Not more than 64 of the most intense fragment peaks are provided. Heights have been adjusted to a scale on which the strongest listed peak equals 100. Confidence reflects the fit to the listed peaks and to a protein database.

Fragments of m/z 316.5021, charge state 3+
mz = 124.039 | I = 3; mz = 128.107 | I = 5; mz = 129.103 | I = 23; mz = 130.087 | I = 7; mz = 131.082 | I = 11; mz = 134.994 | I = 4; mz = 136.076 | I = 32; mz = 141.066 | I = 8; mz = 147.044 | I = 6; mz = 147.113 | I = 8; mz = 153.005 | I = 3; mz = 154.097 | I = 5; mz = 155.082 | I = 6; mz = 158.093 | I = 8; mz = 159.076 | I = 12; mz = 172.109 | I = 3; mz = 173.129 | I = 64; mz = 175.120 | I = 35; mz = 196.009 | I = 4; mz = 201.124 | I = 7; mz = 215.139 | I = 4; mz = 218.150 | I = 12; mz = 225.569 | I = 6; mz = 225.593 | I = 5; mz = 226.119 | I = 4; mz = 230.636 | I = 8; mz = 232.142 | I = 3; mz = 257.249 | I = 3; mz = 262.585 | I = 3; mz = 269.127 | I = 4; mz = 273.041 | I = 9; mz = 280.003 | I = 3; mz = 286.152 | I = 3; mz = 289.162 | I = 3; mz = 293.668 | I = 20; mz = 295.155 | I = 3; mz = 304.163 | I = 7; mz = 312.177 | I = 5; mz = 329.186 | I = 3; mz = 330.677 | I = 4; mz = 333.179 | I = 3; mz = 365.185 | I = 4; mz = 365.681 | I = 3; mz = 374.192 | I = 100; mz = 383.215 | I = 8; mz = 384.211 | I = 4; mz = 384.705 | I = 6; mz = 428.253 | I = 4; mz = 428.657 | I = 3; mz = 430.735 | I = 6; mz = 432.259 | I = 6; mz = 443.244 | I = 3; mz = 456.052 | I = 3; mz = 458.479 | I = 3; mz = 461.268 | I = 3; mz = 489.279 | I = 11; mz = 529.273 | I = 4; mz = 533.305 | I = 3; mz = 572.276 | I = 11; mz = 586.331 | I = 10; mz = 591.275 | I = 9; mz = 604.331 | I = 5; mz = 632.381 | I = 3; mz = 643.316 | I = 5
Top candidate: SLSAERER
Assignment confidence: secure, 99%
Runners-up: none
PTMs: none | Formula: C37H66N14O15 | Calculated mass: 946.4832 Da | Precursor mass error: +1.3 ppm | Share of listed intensity explained: 51% | Residues whose order the peaks leave open: none
Fragment ions:
mz,ion
131.08,internal SA-CO
141.07,internal SA-H2O
158.09,y1-NH3
159.08,internal SA
173.13,a2
175.12,y1
201.12,b2
230.64,y3++
286.15,y2-H2O
295.16,y4++
304.16,y2
330.68,y5++
365.19,y6-H2O++
365.68,y6-NH3++
374.19,y6++
430.74,y7++
572.28,y4-NH3
643.32,y5-NH3

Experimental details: Derived from Homo sapiens. Experimental condition: material: conditioned medium; extract: GFP-trap immunoprecipitation after DTBP cross-linking. The proteins had been digested by trypsin. The measurements used Q Exactive HF as the mass spectrometer and HCD for fragmentation.